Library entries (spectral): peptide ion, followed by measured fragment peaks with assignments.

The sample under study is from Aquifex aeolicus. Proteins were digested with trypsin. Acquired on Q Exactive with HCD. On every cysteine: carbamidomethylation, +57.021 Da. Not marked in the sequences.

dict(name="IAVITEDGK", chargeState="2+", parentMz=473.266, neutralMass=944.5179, peak_list=[(155.118,14),(157.134,49,"a2"),(171.113,5,"internal AV"),(175.119,11),(183.113,10),(185.129,70,"b2"),(185.165,24,"internal VI-CO"),(199.108,3),(199.181,4),(200.139,98),(204.134,17,"y2"),(213.160,11,"internal VI"),(227.103,4),(227.175,3),(228.134,31),(231.098,3,"internal TE"),(239.176,9),(247.130,3),(284.197,17,"b3"),(301.150,3,"y3-H2O"),(304.162,42),(319.161,22,"y3"),(327.202,11),(346.124,6,"internal TED"),(419.189,3),(430.192,6,"y4-H2O"),(448.204,12,"y4"),(459.210,3,"internal ITED"),(506.220,16),(531.241,4,"y5-H2O"),(549.252,72,"y5"),(619.305,45),(644.327,4,"y6-H2O"),(662.336,62,"y6"),(701.354,3),(718.372,100),(743.394,4,"y7-H2O"),(761.404,78,"y7"),(832.441,53,"y8"),(841.444,13)])
Certainty: high, 99%

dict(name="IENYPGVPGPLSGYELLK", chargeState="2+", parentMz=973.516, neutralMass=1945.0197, peak_list=[(155.082,6,"internal PG"),(215.139,3,"a2"),(226.155,4),(243.134,13,"b2"),(244.093,3,"internal EN"),(250.119,10,"internal NY-CO"),(254.150,9,"internal PGV"),(278.114,3,"internal NY"),(357.177,31,"b3"),(365.219,2,"internal PGPL"),(367.234,3),(407.156,3,"internal ENY"),(435.151,2),(475.220,3),(492.245,11,"a4"),(496.278,3),(520.241,8,"b4"),(587.330,10,"y11++"),(598.323,4),(610.320,3),(643.272,4),(713.900,6,"y14++"),(722.410,3,"y6"),(728.360,3),(745.388,6,"a7"),(756.358,4,"b7-NH3"),(773.383,12,"b7"),(801.379,5),(809.441,5,"y7"),(914.462,7),(1019.576,5,"y9"),(1027.547,8),(1053.605,2),(1076.601,4,"y10"),(1155.645,4,"y11-H2O"),(1173.652,100,"y11"),(1272.721,3,"y12"),(1280.686,2),(1329.742,5,"y13"),(1426.795,46,"y14")])
Certainty: high, 99%

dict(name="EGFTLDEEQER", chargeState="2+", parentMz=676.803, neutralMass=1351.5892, peak_list=[(163.326,10),(175.119,39,"y1"),(183.112,14),(183.149,12),(187.071,26,"b2"),(201.122,20,"internal LD-CO"),(215.139,12,"internal TL"),(229.118,18,"internal LD"),(231.097,13),(244.165,60),(259.096,11),(276.150,12),(293.113,13),(399.166,32),(417.175,17,"b4-H2O"),(561.258,16,"y4"),(622.566,15),(660.342,15),(690.308,47,"y5"),(706.781,13),(805.326,100,"y6"),(918.414,81,"y7"),(919.429,19),(1019.454,63,"y8"),(1100.378,14)])
Certainty: high, 99%

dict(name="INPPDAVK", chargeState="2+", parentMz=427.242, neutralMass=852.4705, peak_list=[(155.118,2),(157.134,2),(175.119,4),(183.113,18),(186.123,2),(200.139,9,"a2"),(203.127,2),(211.107,15,"b2-NH3"),(228.134,21,"b2"),(244.165,5),(249.123,3),(249.159,5),(263.140,1),(265.151,2,"y5++"),(284.125,4,"internal PDA"),(310.139,3,"internal PPD"),(312.159,1),(313.679,28,"y6++"),(317.218,5,"y3"),(341.181,2),(353.674,10),(355.197,2),(381.177,8,"internal PPDA"),(383.192,4,"internal PDAV"),(432.246,4,"y4"),(446.237,3),(452.250,7),(480.245,15,"internal PPDAV"),(498.256,9),(499.253,2),(529.298,26,"y5"),(575.303,3),(577.275,10),(608.341,10,"y6-H2O"),(626.350,100,"y6"),(639.331,2),(704.345,2),(705.349,2),(723.372,2,"y7-NH3"),(740.400,9,"y7")])
Certainty: high, 99%